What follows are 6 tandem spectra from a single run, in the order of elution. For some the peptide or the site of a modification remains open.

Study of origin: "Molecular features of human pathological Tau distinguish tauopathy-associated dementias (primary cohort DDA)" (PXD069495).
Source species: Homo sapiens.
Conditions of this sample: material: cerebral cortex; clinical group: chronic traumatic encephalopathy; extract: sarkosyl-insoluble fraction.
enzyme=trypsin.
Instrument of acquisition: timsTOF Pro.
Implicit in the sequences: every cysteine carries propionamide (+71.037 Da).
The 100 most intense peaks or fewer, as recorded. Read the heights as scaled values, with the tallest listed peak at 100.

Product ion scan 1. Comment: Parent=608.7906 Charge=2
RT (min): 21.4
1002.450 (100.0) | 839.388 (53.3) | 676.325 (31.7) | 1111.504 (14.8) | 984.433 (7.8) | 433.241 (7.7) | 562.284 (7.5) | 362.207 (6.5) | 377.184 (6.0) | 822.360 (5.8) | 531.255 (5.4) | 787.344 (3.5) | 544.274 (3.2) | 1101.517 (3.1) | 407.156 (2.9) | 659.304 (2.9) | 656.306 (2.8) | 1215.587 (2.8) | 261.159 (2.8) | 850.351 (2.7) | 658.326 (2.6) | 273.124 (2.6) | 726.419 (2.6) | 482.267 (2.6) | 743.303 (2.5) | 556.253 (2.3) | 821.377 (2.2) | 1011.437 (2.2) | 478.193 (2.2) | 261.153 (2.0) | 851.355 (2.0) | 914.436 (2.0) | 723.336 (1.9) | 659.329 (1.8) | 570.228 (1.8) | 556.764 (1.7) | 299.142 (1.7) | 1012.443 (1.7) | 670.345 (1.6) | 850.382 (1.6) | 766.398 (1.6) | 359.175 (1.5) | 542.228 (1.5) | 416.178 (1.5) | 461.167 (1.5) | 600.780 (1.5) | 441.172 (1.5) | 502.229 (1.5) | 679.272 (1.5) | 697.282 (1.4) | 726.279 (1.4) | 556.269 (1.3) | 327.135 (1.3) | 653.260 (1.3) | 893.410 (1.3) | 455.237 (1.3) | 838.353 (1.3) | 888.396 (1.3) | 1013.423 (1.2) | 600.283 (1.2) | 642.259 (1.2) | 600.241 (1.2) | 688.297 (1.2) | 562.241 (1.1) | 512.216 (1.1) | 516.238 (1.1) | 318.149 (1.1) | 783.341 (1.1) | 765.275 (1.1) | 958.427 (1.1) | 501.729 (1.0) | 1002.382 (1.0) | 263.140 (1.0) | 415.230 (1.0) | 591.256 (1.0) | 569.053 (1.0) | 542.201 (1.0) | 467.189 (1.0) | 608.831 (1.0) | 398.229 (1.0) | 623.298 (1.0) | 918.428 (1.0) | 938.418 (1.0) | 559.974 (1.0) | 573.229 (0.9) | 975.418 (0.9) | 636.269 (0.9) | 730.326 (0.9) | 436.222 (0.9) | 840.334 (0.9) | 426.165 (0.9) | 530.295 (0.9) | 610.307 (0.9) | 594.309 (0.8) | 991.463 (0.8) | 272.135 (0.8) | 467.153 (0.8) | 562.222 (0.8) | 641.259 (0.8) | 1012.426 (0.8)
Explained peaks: none
Putative peptide: no reliable match
Neutral mass: 1215.567 Da

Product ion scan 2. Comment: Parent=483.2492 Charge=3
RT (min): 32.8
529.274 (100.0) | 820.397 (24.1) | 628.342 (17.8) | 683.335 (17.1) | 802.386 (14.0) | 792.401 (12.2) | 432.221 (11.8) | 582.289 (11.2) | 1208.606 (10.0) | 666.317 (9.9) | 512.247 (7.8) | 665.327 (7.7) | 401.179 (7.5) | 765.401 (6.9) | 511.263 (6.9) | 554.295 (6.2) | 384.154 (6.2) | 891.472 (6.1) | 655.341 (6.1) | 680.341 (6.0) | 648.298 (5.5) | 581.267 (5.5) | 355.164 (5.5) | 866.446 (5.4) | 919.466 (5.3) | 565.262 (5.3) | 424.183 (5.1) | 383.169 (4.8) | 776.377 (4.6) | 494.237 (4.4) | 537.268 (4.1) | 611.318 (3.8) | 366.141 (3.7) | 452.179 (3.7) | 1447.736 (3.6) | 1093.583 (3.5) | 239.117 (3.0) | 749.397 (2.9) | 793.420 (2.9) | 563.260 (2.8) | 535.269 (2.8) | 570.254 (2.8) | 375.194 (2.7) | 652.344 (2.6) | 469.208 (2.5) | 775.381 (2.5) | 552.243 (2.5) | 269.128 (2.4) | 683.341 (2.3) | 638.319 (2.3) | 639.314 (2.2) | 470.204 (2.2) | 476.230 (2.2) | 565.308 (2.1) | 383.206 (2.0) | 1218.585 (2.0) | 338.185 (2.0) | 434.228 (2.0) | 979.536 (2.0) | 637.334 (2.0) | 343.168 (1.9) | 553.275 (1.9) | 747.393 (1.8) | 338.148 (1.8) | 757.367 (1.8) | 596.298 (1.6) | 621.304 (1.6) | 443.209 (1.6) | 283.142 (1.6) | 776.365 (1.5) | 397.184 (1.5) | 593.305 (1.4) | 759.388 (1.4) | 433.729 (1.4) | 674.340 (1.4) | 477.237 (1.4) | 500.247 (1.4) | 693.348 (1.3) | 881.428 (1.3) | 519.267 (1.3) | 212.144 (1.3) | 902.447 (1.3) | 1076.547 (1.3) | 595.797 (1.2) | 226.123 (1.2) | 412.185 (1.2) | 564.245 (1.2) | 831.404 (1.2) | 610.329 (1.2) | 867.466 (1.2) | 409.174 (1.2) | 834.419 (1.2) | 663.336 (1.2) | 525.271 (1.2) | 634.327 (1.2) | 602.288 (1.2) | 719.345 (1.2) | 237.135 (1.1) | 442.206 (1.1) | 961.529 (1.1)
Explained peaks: none
Putative peptide: no confident match
Neutral mass: 1446.726 Da

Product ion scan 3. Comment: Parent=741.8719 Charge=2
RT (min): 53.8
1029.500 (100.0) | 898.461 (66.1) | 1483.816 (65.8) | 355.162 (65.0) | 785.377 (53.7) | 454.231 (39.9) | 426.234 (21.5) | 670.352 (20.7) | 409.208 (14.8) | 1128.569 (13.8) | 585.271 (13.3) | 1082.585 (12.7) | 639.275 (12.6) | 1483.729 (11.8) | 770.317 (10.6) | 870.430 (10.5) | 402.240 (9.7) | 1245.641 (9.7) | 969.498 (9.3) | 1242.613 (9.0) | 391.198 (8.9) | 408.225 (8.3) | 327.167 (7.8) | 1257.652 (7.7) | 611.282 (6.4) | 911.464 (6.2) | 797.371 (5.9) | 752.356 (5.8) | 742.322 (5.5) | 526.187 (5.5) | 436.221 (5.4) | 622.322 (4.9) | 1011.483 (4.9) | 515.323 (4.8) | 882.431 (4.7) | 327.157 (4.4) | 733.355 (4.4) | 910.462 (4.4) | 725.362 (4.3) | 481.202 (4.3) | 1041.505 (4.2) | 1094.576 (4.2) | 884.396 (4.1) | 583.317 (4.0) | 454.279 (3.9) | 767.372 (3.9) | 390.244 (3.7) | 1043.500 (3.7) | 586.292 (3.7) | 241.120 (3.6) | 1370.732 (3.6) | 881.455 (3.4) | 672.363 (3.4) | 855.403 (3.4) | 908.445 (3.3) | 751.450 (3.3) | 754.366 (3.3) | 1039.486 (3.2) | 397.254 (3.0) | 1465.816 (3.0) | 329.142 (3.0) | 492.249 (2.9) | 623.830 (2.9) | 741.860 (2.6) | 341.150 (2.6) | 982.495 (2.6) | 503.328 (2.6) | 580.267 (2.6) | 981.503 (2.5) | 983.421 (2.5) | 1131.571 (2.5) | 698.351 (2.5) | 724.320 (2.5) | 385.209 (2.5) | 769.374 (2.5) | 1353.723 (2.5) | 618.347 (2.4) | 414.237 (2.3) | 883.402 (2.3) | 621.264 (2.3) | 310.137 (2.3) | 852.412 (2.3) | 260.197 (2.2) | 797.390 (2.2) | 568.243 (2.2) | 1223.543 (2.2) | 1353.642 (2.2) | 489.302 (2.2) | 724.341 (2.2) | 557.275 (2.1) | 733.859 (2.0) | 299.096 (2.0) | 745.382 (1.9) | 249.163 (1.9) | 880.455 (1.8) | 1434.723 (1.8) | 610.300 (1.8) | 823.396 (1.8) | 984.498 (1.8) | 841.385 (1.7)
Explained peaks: none
Putative peptide: no confident match
Neutral mass: 1481.729 Da

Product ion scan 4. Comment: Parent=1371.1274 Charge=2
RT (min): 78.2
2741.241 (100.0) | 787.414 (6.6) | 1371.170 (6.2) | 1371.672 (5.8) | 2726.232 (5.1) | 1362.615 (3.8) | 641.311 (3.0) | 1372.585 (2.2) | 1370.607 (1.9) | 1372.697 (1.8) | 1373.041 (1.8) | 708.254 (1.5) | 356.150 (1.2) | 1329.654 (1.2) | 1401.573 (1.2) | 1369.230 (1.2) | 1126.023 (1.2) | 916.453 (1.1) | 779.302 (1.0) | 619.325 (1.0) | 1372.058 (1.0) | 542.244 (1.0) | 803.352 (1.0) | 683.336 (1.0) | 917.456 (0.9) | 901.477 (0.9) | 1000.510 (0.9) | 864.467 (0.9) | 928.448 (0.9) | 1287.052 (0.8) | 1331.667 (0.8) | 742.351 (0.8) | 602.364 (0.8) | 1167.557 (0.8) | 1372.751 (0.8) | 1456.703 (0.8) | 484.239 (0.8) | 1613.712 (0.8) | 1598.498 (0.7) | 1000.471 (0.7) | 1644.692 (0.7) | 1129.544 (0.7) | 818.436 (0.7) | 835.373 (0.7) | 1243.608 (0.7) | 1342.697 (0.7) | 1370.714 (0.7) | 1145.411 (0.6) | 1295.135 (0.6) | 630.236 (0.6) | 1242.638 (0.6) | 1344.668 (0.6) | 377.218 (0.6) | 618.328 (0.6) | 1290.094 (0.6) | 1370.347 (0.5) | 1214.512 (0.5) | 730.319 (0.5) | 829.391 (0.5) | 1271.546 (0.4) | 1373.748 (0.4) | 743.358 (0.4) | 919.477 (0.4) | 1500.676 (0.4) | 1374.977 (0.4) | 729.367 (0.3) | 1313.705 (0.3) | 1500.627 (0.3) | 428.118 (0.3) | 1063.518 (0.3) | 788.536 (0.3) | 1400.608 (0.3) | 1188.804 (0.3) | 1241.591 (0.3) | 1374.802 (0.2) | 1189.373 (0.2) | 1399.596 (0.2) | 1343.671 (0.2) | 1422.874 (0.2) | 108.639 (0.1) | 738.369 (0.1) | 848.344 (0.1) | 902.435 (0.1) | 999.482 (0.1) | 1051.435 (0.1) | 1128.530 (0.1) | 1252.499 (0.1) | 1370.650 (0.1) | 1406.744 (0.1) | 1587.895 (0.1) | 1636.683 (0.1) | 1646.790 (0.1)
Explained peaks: none
Putative peptide: unknown
Neutral mass: 2740.240 Da

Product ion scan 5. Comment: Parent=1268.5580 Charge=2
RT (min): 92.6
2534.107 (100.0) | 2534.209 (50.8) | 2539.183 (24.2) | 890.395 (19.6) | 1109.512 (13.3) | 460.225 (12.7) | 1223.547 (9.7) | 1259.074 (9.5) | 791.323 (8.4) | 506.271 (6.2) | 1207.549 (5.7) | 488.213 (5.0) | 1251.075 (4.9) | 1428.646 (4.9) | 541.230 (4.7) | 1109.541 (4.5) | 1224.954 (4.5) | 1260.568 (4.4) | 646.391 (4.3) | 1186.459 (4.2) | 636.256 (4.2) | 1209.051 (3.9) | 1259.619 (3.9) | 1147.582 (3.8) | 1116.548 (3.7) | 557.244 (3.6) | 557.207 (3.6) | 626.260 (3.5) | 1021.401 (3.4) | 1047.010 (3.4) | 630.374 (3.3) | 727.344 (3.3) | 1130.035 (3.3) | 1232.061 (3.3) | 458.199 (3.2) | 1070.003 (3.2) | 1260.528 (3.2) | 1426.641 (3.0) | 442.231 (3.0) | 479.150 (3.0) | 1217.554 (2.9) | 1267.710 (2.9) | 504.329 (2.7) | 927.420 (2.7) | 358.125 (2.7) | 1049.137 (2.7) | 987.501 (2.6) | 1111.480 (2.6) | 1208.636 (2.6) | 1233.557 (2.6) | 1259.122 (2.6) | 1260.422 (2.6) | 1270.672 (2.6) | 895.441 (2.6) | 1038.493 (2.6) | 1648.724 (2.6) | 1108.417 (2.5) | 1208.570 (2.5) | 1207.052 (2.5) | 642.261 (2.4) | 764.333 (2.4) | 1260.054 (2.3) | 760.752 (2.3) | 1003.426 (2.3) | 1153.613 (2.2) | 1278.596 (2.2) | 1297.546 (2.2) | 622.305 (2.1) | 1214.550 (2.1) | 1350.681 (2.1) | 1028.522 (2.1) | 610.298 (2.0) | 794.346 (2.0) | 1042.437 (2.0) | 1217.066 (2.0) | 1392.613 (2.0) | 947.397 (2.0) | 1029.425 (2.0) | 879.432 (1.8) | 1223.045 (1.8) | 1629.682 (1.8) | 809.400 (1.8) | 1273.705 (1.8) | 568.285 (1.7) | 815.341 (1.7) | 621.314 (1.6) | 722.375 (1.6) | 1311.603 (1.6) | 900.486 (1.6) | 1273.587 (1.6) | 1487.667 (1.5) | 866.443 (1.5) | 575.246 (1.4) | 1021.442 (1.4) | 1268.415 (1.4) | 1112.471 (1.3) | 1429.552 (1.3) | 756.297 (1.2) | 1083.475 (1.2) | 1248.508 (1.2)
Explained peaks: none
Putative peptide: no peptide assigned
Neutral mass: 2535.101 Da

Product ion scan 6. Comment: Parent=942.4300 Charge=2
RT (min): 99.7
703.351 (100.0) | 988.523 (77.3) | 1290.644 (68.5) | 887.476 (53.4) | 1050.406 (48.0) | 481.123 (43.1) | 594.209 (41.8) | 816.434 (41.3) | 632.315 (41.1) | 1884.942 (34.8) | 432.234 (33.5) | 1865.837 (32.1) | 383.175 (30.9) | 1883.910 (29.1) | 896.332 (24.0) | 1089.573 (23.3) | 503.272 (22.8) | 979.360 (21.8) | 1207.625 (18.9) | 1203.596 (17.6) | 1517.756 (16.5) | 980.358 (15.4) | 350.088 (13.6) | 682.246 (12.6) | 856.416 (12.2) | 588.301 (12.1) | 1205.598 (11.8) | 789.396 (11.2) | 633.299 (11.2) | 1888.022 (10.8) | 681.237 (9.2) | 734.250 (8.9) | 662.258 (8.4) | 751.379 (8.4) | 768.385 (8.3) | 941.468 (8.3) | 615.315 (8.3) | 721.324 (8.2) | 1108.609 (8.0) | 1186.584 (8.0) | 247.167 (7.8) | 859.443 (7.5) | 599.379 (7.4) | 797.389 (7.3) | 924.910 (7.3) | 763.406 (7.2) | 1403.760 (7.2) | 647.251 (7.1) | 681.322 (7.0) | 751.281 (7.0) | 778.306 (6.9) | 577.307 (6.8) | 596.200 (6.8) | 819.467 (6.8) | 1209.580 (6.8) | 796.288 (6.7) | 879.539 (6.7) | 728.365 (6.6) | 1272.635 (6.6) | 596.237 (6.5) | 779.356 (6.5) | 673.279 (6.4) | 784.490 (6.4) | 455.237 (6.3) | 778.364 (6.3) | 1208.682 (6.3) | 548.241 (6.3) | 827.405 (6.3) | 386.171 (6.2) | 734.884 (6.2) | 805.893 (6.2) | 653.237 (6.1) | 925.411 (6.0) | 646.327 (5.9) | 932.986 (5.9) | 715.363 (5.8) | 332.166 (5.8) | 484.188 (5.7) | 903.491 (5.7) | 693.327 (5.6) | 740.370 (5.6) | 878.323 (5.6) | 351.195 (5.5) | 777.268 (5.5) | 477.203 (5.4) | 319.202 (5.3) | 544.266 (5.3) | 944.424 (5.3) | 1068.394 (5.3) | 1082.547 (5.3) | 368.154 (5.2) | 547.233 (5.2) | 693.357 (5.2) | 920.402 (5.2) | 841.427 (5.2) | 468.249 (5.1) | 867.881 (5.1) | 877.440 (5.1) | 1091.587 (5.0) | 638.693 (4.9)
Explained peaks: none
Putative peptide: no peptide assigned
Neutral mass: 1882.845 Da